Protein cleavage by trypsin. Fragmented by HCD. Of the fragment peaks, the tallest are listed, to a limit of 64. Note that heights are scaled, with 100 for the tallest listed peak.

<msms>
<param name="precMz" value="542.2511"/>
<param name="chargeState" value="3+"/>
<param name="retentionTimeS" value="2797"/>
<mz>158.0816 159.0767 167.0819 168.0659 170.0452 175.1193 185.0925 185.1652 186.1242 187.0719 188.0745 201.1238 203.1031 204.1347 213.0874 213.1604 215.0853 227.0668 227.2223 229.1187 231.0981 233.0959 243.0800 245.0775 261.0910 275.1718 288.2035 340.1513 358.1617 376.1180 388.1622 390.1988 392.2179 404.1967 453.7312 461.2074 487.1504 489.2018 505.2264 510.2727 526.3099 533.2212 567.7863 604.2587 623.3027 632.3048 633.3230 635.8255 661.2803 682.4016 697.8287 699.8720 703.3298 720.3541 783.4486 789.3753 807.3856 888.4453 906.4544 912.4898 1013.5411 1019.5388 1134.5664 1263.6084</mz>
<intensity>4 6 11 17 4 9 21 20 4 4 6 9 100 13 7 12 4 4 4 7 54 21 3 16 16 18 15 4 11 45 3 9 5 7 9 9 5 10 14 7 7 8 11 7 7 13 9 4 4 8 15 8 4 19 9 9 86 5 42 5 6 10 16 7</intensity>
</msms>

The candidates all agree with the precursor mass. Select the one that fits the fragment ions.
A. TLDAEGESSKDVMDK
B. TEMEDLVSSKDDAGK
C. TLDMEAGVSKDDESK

B (TEMEDLVSSKDDAGK).

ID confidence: high, 99%
Ions assigned:
* 159.08 = DA-CO internal
* 185.17 = LV-CO internal
* 186.12 = y2-H2O
* 187.07 = DA internal
* 201.12 = DL-CO internal
* 203.10 = a2
* 204.13 = y2
* 213.09 = b2-H2O
* 213.16 = LV internal
* 227.07 = ED-H2O internal
* 229.12 = DL internal
* 231.10 = b2
* 233.10 = EM-CO internal
* 243.08 = EM-H2O internal
* 245.08 = ED internal
* 261.09 = EM internal
* 275.17 = y3
* 340.15 = EDL-H2O internal
* 358.16 = EDL internal
* 376.12 = MED internal
* 390.20 = y4
* 404.20 = y8++
* 453.73 = y9++
* 489.20 = MEDL internal
* 505.23 = y5
* 510.27 = y10++
* 567.79 = y11++
* 623.30 = y12-H2O++
* 632.30 = y12++
* 633.32 = y6
* 697.83 = y13++
* 703.33 = y7-NH3
* 720.35 = y7
* 789.38 = y8-H2O
* 807.39 = y8
* 888.45 = y9-H2O
* 906.45 = y9
* 1019.54 = y10
* 1134.57 = y11
* 1263.61 = y12